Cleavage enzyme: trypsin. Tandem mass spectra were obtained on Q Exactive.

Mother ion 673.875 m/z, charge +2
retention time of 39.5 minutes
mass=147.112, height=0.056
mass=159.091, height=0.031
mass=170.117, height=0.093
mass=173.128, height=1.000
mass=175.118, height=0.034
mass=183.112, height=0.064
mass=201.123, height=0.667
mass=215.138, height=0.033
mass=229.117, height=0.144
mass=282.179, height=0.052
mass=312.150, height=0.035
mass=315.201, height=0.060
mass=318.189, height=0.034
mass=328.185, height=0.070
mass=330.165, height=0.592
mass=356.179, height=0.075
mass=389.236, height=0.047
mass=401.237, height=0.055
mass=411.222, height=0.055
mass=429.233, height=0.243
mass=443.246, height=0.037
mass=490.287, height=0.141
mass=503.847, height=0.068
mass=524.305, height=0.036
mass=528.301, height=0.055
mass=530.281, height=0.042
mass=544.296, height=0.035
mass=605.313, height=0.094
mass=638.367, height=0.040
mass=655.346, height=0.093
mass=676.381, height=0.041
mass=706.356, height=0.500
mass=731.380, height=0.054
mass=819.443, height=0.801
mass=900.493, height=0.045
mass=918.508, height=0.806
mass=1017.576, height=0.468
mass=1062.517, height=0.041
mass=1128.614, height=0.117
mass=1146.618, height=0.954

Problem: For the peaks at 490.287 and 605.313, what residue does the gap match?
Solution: Gap: 115.026 | Match: aspartate (D) | Residue mass: 115.027

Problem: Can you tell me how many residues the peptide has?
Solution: 12 residues in total.

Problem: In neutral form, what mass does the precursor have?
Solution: In daltons, 1345.735, from (m/z − 1.00728) × 2.

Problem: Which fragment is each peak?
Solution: 147.112 -> y1 | 389.236 -> y3 | 490.287 -> y4 | 605.313 -> y5 | 706.356 -> y6 | 819.443 -> y7 | 918.508 -> y8 | 1017.576 -> y9 | 1146.618 -> y10 | 201.123 -> b2 | 330.165 -> b3 | 429.233 -> b4 | 528.301 -> b5 | 900.493 -> y8-H2O | 1128.614 -> y10-H2O | 183.112 -> b2-H2O | 411.222 -> b4-H2O | 173.128 -> a2 | 401.237 -> a4 | 215.138 -> int. LT | 229.117 -> int. VE | 328.185 -> int. VEV

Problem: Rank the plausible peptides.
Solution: TVEVVLTDTLEK
ID confidence: 99%